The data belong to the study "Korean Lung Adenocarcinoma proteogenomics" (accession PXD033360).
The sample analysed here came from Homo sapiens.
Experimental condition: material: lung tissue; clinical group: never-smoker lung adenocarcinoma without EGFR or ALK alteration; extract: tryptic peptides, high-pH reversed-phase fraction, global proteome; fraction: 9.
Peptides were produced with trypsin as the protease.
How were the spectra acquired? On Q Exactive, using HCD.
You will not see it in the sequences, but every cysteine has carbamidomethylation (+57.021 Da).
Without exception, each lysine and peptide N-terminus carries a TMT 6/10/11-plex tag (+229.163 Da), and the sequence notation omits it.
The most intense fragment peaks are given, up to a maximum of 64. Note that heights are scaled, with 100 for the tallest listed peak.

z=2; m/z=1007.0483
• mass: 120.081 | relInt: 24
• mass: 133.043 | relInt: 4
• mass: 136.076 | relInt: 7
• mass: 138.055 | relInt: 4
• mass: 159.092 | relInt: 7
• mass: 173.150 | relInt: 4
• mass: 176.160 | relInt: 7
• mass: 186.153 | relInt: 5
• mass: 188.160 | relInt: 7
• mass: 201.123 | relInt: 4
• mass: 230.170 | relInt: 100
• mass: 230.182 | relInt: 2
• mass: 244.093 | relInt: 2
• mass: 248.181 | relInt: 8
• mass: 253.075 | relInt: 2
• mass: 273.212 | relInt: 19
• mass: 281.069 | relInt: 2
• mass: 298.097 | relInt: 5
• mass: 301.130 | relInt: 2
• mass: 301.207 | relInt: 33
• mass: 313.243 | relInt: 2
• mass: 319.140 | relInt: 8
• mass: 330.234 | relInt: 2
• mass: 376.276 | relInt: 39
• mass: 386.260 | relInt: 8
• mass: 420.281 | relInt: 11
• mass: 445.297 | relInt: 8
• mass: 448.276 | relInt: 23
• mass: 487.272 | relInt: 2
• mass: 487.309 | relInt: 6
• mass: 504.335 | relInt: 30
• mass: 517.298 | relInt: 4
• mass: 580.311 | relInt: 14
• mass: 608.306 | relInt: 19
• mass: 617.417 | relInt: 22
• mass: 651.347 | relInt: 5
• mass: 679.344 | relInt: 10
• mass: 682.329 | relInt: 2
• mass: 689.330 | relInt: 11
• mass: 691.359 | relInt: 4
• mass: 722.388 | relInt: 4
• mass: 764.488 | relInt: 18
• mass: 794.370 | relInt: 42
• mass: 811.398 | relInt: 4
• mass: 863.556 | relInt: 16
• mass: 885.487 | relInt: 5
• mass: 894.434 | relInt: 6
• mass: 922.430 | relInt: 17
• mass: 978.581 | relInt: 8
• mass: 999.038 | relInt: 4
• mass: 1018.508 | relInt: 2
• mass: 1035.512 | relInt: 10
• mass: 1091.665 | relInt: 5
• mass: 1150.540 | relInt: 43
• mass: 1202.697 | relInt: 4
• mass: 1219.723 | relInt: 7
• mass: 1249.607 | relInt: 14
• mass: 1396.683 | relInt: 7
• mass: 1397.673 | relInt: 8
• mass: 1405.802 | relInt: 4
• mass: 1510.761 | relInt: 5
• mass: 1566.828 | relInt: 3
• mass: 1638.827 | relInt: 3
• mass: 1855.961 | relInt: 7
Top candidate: AFCADQLDVFLQK [99%]
Elemental formula: C86[13C]8H147N19[15N]2O25S
Precursor mass error: +0.7 ppm
Intensity explained: 77%
Bond coverage: 12 of 12
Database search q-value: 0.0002
Source protein: RNA-binding protein 27 (RBM27, Q9P2N5)
Position in protein: 47-59
Measured neutral mass: 2012.082 Da
What each peak is:
* 230.170 = cleaved tag
* 1150.540 = b8
* 794.370 = b5
* 376.276 = y1
* 301.207 = b1
* 504.335 = y2
* 120.081 = F immonium
* 448.276 = b2
* 617.417 = y3
* 273.212 = a1
* 608.306 = b3
* 764.488 = y4
* 922.430 = b6
* 863.556 = y5
* 1249.607 = b9
* 580.311 = a3
* 420.281 = a2
* 1035.512 = b7
* 679.344 = b4
* 978.581 = y6
* 1396.683 = b10
* 1219.723 = y8
* 894.434 = a6
* 487.309 = y2-NH3
* 651.347 = a4
* 1091.665 = y7
* 1202.697 = y8-NH3
* 133.043 = C(cam) immonium
* 244.093 = DQ internal